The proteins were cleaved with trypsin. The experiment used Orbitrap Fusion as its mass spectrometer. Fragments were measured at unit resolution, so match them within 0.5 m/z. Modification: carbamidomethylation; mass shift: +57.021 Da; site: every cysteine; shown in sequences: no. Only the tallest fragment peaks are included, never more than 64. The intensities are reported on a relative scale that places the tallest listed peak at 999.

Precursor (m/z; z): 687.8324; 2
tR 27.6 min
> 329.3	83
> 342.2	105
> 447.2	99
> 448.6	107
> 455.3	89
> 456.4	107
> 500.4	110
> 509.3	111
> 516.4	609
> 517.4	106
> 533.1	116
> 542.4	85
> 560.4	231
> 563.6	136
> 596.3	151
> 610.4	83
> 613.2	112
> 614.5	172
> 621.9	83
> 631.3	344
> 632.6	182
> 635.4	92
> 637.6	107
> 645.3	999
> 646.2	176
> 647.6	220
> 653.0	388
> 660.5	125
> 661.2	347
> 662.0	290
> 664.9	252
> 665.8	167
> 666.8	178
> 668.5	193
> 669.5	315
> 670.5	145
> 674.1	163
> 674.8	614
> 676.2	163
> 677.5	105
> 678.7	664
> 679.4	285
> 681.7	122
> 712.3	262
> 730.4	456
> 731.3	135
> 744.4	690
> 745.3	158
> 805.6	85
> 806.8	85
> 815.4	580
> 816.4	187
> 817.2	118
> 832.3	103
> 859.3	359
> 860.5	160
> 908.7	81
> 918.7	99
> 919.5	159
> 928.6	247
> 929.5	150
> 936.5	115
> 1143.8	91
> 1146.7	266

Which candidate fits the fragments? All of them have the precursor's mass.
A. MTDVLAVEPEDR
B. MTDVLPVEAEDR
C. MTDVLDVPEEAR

A, which is MTDVLAVEPEDR. Count the b and y ions that match: 11 for A, 5 for B and 5 for C.

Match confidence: secure, 99%
Assignments:
ion	m/z
y5	645.3
y6	744.4
precursor-H2O^2	678.7
y4	516.4
y7	815.4
b7	730.4
b8	859.3
b6	631.3
b7-H2O	712.3
y8	928.6
b5	560.4
y7 13C	816.4
y5 13C	646.2
b8 13C	860.5
y6 13C	745.3
y8 13C	929.5
b7 13C	731.3
y4 13C	517.4
b4	447.2
b5-H2O	542.4